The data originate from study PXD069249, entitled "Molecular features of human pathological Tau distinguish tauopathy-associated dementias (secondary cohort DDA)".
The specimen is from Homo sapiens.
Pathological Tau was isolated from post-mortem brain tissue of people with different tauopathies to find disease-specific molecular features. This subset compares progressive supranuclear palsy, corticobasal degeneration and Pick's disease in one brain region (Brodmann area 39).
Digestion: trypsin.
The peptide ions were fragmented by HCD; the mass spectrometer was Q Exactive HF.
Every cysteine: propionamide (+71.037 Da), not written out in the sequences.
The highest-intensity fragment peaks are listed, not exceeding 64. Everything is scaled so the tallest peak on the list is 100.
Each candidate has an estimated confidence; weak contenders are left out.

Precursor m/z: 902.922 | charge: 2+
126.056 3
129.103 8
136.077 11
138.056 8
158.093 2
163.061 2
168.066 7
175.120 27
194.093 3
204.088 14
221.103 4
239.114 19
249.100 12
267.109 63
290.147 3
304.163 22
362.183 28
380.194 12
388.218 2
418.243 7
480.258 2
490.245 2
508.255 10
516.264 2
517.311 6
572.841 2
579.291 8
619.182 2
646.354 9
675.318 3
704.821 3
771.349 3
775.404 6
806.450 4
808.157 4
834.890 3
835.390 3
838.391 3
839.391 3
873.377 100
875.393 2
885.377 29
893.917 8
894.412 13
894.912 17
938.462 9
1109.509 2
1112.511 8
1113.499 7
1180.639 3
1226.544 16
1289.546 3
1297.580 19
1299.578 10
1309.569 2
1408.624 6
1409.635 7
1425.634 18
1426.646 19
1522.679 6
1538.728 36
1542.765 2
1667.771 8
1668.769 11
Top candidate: HELQANCYEEVKDR - 99%
Monoisotopic mass: 1803.8210 Da
Intensity explained: 62%
Bonds covered: 13 of 13
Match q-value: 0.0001
From protein: Cofilin-1 (CFL1, P23528)
Organism: Homo sapiens
Order not shown by the fragments: none
Fragment matches:
126.056 3 ?
129.103 8 ?
136.077 11 Imm-Y
138.056 8 ?
158.093 2 y1-17
163.061 2 ?
168.066 7 ?
175.120 27 y1
194.093 3 ?
204.088 14 ?
221.103 4 ?
239.114 19 a2
249.100 12 b2-18
267.109 63 b2
290.147 3 y2
304.163 22 ?
362.183 28 b3-18
380.194 12 b3
388.218 2 ?
418.243 7 y3
480.258 2 a4
490.245 2 b4-18
508.255 10 b4
516.264 2 ?
517.311 6 y4
572.841 2 ?
579.291 8 b5
619.182 2 ?
646.354 9 y5
675.318 3 b6-18
704.821 3 y11-17^2
771.349 3 ?
775.404 6 y6
806.450 4 ?
808.157 4 ?
834.890 3 ?
835.390 3 ?
838.391 3 ?
839.391 3 ?
873.377 100 ?
875.393 2 ?
885.377 29 ?
893.917 8 parent-18^2
894.412 13 parent-17^2
894.912 17 parent-17^2 isotope
938.462 9 y7
1109.509 2 ?
1112.511 8 y8
1113.499 7 ?
1180.639 3 ?
1226.544 16 y9
1289.546 3 ?
1297.580 19 y10
1299.578 10 ?
1309.569 2 ?
1408.624 6 y11-17
1409.635 7 y11-17 isotope
1425.634 18 y11
1426.646 19 y11 isotope
1522.679 6 ?
1538.728 36 y12
1542.765 2 ?
1667.771 8 y13
1668.769 11 y13 isotope